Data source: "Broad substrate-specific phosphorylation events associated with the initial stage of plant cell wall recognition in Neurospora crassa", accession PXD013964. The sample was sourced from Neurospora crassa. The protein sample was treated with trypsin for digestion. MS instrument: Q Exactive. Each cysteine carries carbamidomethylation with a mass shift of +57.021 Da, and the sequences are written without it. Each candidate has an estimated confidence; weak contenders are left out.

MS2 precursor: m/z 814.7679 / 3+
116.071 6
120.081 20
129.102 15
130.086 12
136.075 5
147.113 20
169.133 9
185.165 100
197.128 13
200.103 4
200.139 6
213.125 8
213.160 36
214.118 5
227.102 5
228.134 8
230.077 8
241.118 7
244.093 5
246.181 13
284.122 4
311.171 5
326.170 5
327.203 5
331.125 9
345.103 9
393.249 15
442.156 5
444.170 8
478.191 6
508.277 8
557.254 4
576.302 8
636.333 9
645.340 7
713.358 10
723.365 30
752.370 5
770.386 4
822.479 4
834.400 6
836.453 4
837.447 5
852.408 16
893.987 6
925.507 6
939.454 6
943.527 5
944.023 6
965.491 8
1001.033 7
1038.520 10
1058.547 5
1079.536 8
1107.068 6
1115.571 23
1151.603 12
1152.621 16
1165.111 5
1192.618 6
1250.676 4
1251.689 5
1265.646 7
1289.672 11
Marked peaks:
mz,ion
147.113,y1+ +K
246.181,y2+ +V
393.249,y3+ +F
197.128,y3++
508.277,y4+ +D
636.333,y6+ +GA
723.365,y7+ +S
852.408,y8+ +E
965.491,y9+ +L
1079.536,y10+ +N
1192.618,y11+ +L
837.447,y15++
893.987,y16++ +L
943.527,y17++ +V
1001.033,y18++ +D
1058.547,y19++ +D
1115.571,y20++ +N
1165.111,y21++ +V
213.160,b2+ +IV
327.203,b3+ +N
557.254,b5+ +DD
925.507,b8+ +VLR
1151.603,b10+ +PE
576.302,b10++
1250.676,b11+ +V
129.102,y1-H2O+
130.086,y1-NH3+
834.400,y8-H2O+
1107.068,y20-NH3++
185.165,a2+
200.139,internal LN-CO
214.118,internal VN
227.102,internal PE
228.134,internal LN
230.077,internal ND
244.093,internal GAD
326.170,internal PEV
331.125,internal SGAD
345.103,internal NDD
444.170,internal VNDD
120.081,Imm-F
944.023,y17++ isotope
1251.689,b11+ isotope
First choice: IVNDDVLRPEVLNLESGADFVK [almost certain, 99%]
Modifications: none; Calculated mass: 2441.2802 Da; Mass error: +0.7 ppm; Bond coverage: 19 of 21; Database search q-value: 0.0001; Protein: Phosphoacetylglucosamine mutase (NCU07458, Q7SD48); Organism: Neurospora crassa; Precursor neutral mass: 2441.282 Da; Order not fixed by the main ion series: P9-E10, G17-A18